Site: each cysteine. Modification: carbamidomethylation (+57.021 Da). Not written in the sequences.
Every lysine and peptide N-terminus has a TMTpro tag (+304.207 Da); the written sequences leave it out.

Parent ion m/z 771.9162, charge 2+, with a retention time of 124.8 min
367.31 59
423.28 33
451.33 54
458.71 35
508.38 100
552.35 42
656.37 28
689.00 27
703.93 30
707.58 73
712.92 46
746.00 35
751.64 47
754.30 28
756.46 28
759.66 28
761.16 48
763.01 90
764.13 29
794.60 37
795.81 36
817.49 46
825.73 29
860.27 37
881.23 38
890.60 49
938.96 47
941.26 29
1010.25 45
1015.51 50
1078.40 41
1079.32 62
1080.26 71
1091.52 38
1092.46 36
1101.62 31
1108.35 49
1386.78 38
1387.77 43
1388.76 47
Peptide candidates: {"FYNMMTK": "high, 90%"}
Molecular formula: C58[13C]14H113N11[15N]4O17S2
Calculated monoisotopic mass: 1541.8231 Da
Share of listed intensity explained: 15%
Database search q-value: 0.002
Species: Homo sapiens
Observed mass: 1541.818 Da
Stretches of unproven order: Y2-M4
Fragment annotation:
m/z 763.01: precursor-H2O++
m/z 451.33: y1
m/z 552.35: y2
m/z 1091.52: y6
m/z 860.27: b4

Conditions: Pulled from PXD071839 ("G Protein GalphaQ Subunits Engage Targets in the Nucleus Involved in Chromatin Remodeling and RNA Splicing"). The sample is from Homo sapiens. Experimental condition: strain: HEK293A; material: cells; extract: streptavidin pulldown of biotinylated proteins; multiplexed conditions: Galphaq(Q209L)-TurboID, Galphaq(wild type)-TurboID, TurboID-CaaX control. The digestion used trypsin. Which instrument and fragmentation? Orbitrap Fusion and CID. MS2 resolution: low (0.5 m/z tolerance).